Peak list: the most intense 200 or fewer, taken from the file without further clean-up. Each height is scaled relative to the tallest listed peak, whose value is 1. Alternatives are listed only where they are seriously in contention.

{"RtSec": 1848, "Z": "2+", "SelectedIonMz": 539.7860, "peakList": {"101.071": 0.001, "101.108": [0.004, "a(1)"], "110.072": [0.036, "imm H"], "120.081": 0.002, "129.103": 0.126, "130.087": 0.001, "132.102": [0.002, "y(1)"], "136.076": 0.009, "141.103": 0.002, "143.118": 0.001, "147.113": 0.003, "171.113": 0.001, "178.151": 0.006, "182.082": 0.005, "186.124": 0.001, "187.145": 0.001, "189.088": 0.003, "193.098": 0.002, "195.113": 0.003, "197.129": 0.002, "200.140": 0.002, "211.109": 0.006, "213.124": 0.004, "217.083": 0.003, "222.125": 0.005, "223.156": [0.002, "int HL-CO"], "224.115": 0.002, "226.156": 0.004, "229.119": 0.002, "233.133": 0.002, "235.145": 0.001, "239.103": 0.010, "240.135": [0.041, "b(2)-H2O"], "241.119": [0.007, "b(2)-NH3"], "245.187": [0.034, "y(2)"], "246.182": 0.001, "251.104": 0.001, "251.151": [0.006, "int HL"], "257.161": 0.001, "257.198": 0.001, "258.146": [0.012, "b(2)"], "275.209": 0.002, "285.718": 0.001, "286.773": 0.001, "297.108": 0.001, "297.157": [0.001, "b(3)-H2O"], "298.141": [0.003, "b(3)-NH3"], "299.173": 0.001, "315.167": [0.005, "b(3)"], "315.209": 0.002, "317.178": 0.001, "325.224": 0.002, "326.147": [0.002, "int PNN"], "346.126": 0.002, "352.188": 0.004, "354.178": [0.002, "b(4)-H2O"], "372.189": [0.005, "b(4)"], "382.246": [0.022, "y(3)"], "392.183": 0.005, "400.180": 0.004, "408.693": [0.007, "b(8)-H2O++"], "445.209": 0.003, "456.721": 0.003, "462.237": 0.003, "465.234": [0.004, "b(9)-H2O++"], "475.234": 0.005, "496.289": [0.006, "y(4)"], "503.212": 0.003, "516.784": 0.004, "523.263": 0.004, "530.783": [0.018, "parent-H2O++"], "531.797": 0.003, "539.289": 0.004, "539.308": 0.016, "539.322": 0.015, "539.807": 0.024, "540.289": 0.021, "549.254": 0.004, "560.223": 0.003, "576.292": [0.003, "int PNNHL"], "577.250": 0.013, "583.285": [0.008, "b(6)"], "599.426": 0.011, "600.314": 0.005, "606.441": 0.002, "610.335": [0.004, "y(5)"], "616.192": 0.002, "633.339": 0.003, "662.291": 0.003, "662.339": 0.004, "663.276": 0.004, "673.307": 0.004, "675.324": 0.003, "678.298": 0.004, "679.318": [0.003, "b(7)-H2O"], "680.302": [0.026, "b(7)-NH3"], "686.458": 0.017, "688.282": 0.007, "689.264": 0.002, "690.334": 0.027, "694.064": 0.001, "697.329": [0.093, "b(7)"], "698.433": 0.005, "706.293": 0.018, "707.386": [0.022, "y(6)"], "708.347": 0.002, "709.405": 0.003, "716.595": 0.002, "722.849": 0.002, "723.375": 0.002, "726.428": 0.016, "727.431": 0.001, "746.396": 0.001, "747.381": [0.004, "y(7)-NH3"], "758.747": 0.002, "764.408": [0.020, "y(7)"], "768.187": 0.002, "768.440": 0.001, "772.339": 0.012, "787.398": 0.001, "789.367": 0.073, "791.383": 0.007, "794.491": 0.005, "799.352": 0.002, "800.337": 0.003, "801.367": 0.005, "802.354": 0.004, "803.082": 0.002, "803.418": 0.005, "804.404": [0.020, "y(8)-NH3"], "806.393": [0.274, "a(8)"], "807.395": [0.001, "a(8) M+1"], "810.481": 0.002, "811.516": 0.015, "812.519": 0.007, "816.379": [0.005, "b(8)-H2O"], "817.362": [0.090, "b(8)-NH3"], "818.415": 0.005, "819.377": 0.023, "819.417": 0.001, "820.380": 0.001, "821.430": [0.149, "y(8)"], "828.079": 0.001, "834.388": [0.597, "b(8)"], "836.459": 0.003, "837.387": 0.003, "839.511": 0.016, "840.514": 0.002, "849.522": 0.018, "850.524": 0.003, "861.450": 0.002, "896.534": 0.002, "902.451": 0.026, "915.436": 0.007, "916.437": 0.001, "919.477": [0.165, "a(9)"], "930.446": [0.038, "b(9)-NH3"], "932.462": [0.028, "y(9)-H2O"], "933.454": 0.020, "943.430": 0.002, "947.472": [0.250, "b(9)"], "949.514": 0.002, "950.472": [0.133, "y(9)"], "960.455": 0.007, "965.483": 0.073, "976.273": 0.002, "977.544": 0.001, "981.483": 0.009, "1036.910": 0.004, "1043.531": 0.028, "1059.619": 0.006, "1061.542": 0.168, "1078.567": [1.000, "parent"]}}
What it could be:
1. KEGGPNNHLL: 0.99
Mods: none | Chemical formula: C46H75N15O15 | Monoisotopic mass: 1077.5567 Da | Intensity explained: 74% | Bond coverage: 9 of 9 | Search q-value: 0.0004

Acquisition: The sample was prepared from Homo sapiens. Sample conditions: strain: ECN90 beta-cell line; material: pancreatic beta cells; treatment: interferon-alpha; fraction: even HPLC fractions pool. Enzyme: none (no digestion step). Instrument of acquisition: Q Exactive HF.